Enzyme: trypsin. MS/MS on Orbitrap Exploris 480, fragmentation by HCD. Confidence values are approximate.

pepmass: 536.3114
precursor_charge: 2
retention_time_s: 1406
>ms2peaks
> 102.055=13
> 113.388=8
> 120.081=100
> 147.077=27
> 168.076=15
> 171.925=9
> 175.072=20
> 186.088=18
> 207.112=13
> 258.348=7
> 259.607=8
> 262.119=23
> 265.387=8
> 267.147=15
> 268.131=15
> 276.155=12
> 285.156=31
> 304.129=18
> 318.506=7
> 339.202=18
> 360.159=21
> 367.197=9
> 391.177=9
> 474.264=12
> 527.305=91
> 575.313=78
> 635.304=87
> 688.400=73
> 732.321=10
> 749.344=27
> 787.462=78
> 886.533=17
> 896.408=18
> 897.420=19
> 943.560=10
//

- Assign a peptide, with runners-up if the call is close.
    QGVVLTELGR (almost certain)

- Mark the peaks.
  imm(E) 102.055; b2-H2O 168.076; b2 186.088; b3-H2O 267.147; b3-NH3 268.131; b3 285.156; b4-NH3 367.197; y4 474.264; prec-H2O 2+ 527.305; y5 575.313; y6 688.400; y7 787.462; y8 886.533; y9 943.560